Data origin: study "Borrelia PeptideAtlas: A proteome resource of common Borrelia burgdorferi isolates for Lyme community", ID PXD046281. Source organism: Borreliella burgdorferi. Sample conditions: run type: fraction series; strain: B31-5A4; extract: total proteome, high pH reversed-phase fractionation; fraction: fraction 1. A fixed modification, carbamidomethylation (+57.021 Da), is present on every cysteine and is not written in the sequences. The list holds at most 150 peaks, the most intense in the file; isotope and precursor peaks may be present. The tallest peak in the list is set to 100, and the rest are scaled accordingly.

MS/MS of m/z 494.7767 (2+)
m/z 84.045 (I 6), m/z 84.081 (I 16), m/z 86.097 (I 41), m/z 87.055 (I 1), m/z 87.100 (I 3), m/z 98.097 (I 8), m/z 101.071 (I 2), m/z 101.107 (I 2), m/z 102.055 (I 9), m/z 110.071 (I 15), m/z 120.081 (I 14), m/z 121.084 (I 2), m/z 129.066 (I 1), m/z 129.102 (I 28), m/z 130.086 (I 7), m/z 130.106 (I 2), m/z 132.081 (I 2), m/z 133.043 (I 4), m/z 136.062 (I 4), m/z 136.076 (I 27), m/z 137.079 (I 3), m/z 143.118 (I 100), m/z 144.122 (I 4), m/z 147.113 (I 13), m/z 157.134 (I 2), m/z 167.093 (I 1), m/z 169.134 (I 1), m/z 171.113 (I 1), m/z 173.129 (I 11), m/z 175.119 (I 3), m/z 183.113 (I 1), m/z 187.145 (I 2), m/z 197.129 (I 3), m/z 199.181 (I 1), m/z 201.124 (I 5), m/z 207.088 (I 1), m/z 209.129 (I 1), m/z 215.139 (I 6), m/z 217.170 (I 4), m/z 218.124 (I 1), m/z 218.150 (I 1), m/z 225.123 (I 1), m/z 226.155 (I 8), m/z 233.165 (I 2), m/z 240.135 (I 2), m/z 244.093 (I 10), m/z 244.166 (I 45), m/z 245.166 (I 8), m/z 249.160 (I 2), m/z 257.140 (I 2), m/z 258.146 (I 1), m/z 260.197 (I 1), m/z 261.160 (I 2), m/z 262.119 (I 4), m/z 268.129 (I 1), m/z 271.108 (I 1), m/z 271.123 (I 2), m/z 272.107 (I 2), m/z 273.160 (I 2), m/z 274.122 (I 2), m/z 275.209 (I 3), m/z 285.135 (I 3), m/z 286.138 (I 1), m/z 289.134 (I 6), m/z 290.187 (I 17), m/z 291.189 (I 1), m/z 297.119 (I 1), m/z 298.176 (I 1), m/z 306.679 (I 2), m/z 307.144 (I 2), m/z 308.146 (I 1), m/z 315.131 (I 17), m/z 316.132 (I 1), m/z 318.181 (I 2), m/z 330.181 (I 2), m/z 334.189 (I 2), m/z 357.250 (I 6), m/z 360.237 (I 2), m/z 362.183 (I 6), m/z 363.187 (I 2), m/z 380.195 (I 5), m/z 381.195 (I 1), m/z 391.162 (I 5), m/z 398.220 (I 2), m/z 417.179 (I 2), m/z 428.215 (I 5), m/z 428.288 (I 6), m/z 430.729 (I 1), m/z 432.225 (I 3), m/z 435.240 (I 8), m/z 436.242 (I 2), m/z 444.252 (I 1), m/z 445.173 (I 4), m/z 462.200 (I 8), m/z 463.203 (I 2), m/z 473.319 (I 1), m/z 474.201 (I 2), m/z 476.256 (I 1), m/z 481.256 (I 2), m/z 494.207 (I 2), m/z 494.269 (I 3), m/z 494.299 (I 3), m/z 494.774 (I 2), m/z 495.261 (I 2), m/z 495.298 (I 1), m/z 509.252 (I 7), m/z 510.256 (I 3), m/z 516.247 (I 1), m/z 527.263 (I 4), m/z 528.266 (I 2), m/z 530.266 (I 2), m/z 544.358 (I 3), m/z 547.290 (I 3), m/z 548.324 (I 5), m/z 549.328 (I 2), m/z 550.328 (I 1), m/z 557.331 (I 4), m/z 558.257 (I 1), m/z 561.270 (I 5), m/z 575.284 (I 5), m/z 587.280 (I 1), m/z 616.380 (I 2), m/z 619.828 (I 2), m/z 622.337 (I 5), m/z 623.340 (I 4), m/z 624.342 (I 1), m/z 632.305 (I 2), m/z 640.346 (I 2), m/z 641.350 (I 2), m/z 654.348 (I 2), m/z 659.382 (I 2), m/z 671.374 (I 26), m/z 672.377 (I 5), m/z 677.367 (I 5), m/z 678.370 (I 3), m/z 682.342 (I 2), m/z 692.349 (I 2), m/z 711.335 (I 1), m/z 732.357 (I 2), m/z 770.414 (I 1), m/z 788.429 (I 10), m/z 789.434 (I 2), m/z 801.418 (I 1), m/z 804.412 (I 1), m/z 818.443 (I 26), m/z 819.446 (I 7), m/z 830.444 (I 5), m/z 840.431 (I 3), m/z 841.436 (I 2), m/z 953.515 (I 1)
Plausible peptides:
* [+42.0106]-KISNM[+15.9949]IPK - almost certain
Molecular formula: C43H77N11O13S | Calculated mass: 987.5423 Da | Precursor mass error: -3.5 ppm | Explained intensity: 42% | Neutral mass: 987.539 Da
Interpreted peaks:
  84.081 imm. K-NH3
  86.097 imm. L/I
  87.055 imm. N
  87.100 imm. L/I isotope
  101.107 imm. K
  129.102 y1-H2O
  130.086 y1-NH3
  130.106 y1-H2O isotope
  143.118 a1
  144.122 a1 isotope
  147.113 y1
  171.113 b1
  226.155 y2-H2O
  244.166 y2
  245.166 y2 isotope
  357.250 y3
  462.200 internal-ISNM[+15.9949]
  463.203 internal-ISNM[+15.9949] isotope
  494.774 p++
  632.305 b5
  801.418 y7-NH3
  818.443 y7
  819.446 y7 isotope